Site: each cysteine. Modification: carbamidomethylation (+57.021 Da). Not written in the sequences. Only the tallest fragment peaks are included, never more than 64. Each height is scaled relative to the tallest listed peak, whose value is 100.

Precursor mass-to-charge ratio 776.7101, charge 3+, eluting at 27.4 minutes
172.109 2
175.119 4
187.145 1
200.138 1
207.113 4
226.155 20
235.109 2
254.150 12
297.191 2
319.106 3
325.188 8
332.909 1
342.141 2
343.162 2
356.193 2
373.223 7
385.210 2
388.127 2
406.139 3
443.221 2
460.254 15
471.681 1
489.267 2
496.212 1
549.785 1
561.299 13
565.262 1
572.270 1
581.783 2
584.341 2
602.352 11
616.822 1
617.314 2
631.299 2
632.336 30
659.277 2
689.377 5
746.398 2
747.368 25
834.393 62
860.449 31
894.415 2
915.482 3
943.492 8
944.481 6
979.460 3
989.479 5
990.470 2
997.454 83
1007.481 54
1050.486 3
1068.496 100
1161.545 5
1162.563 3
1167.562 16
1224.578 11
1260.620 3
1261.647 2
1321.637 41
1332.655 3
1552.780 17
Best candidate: KASTTISGGGM(ox)PGVAYSDATSPTR
Match probability: 0.99
Chemical formula: C96H158N28O37S | Mass error: +0.9 ppm | Share of listed intensity explained: 86% | Bond coverage: 18 of 23 | Organism: Sordaria macrospora | Order not shown by the fragments: K1-A2, S3-T5, P22-T23
Interpreted peaks:
y1 +R: 175.119
y3 +PT: 373.223
y4 +S: 460.254
y5 +T: 561.299
y6 +A: 632.336
y7 +D: 747.368
y8 +S: 834.393
y9 +Y: 997.454
y10 +A: 1068.496
y11 +V: 1167.562
y12 +G: 1224.578
y13 +P: 1321.637
b2 +KA: 200.138
b5 +STT: 489.267
b6 +I: 602.352
b7 +S: 689.377
b8 +G: 746.398
b10 +GG: 860.449
b11 +M(ox): 1007.481
b13 +PG: 1161.545
b14 +V: 1260.620
y3-NH3: 356.193
y4-NH3: 443.221
y9-H2O: 979.460
y10-H2O: 1050.486
b6-H2O: 584.341
b11-H2O: 989.479
b11-NH3: 990.470
b13-H2O++: 572.270
AY-CO internal: 207.113
AY internal: 235.109
PGV internal: 254.150
GGGM(ox) internal: 319.106
PGVA internal: 325.188

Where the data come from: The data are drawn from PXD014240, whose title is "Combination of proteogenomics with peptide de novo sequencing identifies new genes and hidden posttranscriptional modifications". The sample derives from Sordaria macrospora. Sample conditions: strain: R19027 (wild type); genotype: wild type; genome: PRJNA391581; material: mycelium; time: 7 days; medium: BMM liquid medium; method: trypsin digestion, pH 8. Protein digestion was performed with trypsin.